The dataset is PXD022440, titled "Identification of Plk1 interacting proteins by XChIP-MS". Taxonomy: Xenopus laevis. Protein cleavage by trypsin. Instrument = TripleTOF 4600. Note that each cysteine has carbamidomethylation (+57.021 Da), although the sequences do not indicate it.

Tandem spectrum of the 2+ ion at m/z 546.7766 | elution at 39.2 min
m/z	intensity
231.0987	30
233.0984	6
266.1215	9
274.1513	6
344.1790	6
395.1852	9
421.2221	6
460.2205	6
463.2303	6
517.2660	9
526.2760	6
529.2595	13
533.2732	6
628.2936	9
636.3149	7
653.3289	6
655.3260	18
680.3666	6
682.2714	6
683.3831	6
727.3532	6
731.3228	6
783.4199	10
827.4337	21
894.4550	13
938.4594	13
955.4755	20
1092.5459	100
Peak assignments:
- 680.3666: y5
- 827.4337: y6 +F
- 955.4755: y7 +Q
- 266.1215: b2 +HQ
- 526.2760: b4 +FL
- 655.3260: b5 +E
- 938.4594: y7-NH3
- 395.1852: b3-H2O
- 1092.5459: p
Top hit: HQFLEQYK, 99%
Elemental formula: C51H73N13O14
Mass error: -1.2 ppm
Bond coverage: 5 of 7
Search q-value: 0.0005
Measured neutral mass: 1091.539 Da